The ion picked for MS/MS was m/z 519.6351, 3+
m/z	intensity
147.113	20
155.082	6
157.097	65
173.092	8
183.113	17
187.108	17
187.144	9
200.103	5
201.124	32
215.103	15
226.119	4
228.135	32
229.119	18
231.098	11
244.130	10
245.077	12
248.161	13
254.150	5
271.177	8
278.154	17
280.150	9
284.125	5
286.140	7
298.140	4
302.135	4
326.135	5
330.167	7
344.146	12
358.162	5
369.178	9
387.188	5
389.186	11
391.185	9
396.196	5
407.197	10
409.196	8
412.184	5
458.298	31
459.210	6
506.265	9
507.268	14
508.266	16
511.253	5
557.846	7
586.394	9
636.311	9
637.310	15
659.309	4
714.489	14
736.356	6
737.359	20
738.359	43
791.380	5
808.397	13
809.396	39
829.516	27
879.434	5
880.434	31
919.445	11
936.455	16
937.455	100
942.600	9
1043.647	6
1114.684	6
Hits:
  VEDVATIN[+0.9840]KKPITK (confidence 99%)
Chemical formula: C69H121N17O23; Precursor error: +0.9 ppm; Intensity explained: 25%; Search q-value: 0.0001; From protein: Large ribosomal subunit protein uL23 (rplW, Q8RIF7); Protein positions: 51-64; Protein's organism: Fusobacterium nucleatum; Neutral mass: 1555.883 Da; Order not fixed by the main ion series: V1-E2, P11-I12
Fragment annotation: 147.11: y1+, 248.16: y2+, 458.30: y4+, 586.39: y5+, 714.49: y6+, 829.52: y7+, 942.60: y8+, 1043.65: y9+, 1114.68: y10+, 557.85: y10++, 229.12: b2+, 344.15: b3+, 326.14: b3-H2O+, 201.12: a2+, 286.14: int DVA, 330.17: int TIN[+0.9840], 387.19: int DVAT

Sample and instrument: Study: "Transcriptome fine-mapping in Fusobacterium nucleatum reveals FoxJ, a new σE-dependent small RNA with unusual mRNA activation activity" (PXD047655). Organism: Fusobacterium nucleatum subsp. nucleatum ATCC 23726. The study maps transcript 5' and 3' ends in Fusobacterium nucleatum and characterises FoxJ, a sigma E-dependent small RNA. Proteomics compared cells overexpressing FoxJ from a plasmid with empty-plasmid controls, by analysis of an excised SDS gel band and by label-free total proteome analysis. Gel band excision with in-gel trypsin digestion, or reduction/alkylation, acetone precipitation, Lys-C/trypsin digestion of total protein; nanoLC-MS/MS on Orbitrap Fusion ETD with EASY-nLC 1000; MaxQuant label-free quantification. Conditions of this sample: strain: ATCC 23726; material: cells; genome: NZ_CP028109.1. Protease for the digest: trypsin. Spectra were recorded on Orbitrap Fusion using HCD fragmentation.